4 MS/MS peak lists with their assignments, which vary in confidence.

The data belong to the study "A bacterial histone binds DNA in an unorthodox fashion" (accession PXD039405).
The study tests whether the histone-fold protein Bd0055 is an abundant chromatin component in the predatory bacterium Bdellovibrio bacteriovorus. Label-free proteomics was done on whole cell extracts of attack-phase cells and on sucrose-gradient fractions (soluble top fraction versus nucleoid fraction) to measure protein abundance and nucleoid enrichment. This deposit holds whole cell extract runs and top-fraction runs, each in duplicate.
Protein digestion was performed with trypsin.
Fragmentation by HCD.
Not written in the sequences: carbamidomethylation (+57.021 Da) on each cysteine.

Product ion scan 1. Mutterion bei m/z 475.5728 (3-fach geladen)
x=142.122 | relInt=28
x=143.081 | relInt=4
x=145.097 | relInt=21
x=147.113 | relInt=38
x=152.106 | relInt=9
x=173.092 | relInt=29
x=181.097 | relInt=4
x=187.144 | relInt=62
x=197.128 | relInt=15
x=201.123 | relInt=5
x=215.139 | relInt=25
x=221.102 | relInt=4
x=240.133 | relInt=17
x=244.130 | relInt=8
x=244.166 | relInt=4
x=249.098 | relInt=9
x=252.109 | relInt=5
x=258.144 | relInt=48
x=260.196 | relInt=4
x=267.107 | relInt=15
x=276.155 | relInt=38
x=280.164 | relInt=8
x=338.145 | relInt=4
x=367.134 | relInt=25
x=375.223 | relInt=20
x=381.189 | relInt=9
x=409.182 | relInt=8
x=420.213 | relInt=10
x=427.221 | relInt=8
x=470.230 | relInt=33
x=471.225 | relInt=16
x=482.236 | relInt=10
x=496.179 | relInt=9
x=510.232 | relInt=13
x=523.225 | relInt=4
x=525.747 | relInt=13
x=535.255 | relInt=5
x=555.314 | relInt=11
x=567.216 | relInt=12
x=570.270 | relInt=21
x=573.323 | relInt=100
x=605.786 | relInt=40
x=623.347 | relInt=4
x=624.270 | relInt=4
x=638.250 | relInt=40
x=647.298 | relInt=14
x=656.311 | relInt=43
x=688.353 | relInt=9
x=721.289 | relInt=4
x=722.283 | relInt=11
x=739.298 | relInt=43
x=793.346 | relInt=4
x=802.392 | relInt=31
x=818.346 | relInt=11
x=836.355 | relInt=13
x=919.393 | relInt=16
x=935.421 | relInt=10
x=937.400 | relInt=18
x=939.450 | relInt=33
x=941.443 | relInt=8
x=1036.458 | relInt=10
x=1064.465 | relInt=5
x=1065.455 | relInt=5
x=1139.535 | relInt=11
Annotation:
* 147.113 = y1 +K
* 276.155 = y2 +E
* 375.223 = y3 +V
* 573.323 = y5 +PT
* 688.353 = y6 +D
* 802.392 = y7 +N
* 939.450 = y8 +H
* 470.230 = y8^2
* 1139.535 = y10 +AE
* 570.270 = y10^2
* 605.786 = y11^2 +A
* 656.311 = y12^2 +T
* 215.139 = b2 +IT
* 525.747 = b10^2
* 258.144 = y2-18
* 555.314 = y5-18
* 197.128 = b2-18
* 187.144 = a2
* 143.081 = int. AA
* 145.097 = int. TA-28
* 173.092 = int. TA
* 201.123 = int. TV
* 244.130 = int. TAA
* 249.098 = int. EH-18
* 252.109 = int. HN
* 267.107 = int. EH
* 338.145 = int. AEH
* 367.134 = int. HND
* 409.182 = int. AAEH
* 427.221 = int. PTVE
* 496.179 = int. EHND
Sequence: ITAAEHNDPTVEK, 99%
Bonds covered: 10 of 12
Measured neutral mass: 1423.697 Da

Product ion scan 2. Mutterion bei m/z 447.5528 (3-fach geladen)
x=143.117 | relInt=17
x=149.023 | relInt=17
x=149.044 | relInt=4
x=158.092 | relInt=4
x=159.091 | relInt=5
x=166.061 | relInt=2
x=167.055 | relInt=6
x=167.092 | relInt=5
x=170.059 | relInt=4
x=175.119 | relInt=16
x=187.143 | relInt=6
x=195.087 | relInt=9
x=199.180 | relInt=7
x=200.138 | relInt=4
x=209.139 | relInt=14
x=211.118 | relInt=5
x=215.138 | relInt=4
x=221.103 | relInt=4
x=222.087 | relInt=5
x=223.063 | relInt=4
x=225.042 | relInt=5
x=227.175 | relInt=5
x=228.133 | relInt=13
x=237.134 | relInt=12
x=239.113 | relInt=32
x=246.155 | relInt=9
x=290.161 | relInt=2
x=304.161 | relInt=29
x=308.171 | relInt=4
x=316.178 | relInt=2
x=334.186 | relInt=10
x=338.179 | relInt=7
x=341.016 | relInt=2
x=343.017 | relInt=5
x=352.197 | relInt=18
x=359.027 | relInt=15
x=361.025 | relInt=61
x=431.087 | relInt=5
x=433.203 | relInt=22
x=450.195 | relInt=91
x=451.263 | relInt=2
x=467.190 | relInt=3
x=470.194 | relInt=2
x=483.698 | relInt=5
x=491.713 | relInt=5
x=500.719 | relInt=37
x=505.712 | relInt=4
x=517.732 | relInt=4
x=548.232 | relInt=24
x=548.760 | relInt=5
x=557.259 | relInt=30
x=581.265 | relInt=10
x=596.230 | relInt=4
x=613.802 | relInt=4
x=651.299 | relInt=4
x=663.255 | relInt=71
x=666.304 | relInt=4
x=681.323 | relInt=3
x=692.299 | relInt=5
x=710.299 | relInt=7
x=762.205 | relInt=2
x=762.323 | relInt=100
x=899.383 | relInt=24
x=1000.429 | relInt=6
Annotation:
* 175.119 = y1 +R
* 304.161 = y2 +E
* 433.203 = y3 +E
* 548.232 = y4 +D
* 663.255 = y5 +D
* 762.323 = y6 +V
* 899.383 = y7 +H
* 450.195 = y7^2
* 1000.429 = y8 +T
* 500.719 = y8^2
* 557.259 = y9^2 +L
* 613.802 = y10^2 +I
* 228.133 = b3 +GGI
* 158.092 = y1-17
* 491.713 = y8-18^2
* 200.138 = a3
* 187.143 = int. LT-28
* 199.180 = int. IL-28
* 209.139 = int. HV-28
* 211.118 = int. TH-28
* 215.138 = int. LT
* 221.103 = int. TH-18
* 227.175 = int. IL
* 237.134 = int. HV
* 239.113 = int. TH
* 334.186 = int. LTH-18
* 338.179 = int. THV
* 352.197 = int. LTH
* 451.263 = int. LTHV
* 467.190 = int. HVDD
Sequence: GGILTHVDDEER, 99%
Bonds covered: 10 of 11
Measured neutral mass: 1339.637 Da

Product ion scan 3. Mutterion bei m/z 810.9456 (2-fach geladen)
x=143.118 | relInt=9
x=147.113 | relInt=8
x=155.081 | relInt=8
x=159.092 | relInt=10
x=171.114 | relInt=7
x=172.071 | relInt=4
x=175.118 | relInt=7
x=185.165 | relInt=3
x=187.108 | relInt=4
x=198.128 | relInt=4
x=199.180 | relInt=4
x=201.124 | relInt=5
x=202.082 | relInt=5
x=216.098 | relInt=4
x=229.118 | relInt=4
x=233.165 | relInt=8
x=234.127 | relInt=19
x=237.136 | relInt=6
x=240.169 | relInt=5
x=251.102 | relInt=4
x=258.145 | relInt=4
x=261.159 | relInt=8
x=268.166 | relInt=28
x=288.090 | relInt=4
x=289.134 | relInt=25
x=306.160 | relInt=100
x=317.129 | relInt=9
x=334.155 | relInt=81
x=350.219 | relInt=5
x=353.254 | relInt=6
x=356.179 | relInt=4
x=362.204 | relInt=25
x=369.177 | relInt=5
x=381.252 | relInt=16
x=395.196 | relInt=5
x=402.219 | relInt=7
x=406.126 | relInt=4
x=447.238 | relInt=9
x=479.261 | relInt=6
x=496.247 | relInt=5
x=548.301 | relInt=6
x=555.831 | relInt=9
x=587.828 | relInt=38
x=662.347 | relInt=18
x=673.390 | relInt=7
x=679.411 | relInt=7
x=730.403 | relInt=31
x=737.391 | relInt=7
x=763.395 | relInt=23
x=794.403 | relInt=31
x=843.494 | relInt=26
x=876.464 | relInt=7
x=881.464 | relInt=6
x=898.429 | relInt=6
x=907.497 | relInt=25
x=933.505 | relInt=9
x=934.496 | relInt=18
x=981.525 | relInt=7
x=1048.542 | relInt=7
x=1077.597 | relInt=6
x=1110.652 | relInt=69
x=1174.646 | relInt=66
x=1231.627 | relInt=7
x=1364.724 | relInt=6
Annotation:
* 147.113 = y1 +K
* 395.196 = y3 +TM[+15.9949]
* 496.247 = y4 +T
* 737.391 = y7 +GLA
* 794.403 = y8 +G
* 907.497 = y9 +L
* 1077.597 = y11 +GI
* 1174.646 = y12 +P
* 587.828 = y12^2
* 334.155 = b2 +WF
* 447.238 = b3 +L
* 673.390 = y7-64
* 843.494 = y9-64
* 1110.652 = y12-64
* 555.831 = y12-64^2
* 306.160 = a2
* 143.118 = int. GI-28
* 155.081 = int. PG
* 171.114 = int. GI
* 233.165 = int. FL-28
* 261.159 = int. FL
* 268.166 = int. LPG
* 381.252 = int. LPGI
* 159.092 = immonium W
Sequence: WFLPGILGGLATTM[+15.9949]K, 99%
Bonds covered: 9 of 14
Measured neutral mass: 1619.877 Da

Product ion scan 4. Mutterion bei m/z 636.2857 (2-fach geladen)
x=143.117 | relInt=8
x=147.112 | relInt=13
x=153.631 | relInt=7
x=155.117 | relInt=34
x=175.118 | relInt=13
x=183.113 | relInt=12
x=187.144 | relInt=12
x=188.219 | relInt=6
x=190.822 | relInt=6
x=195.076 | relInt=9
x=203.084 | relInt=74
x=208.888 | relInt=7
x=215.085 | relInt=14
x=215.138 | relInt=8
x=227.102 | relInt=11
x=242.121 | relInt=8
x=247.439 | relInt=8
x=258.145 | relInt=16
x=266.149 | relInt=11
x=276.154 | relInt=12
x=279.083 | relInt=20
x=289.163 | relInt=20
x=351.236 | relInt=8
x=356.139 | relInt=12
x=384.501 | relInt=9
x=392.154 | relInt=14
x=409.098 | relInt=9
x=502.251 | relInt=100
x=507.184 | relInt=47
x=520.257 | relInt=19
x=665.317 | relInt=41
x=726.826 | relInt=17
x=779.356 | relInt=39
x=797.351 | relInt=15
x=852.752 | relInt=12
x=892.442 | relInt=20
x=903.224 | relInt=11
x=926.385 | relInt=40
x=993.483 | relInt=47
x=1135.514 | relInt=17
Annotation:
* 147.112 = y1 +K
* 276.154 = y2 +E
* 502.251 = y4 +PE
* 665.317 = y5 +Y
* 779.356 = y6 +N
* 892.442 = y7 +L
* 993.483 = y8 +T
* 279.083 = b2 +M[+15.9949]M
* 258.145 = y2-18
* 215.085 = b2-64
Sequence: M[+15.9949]MTLNYPEEK, 65% or MM[+15.9949]TLNYPEEK, 35%
The site of the modification is ambiguous.
Measured neutral mass: 1270.557 Da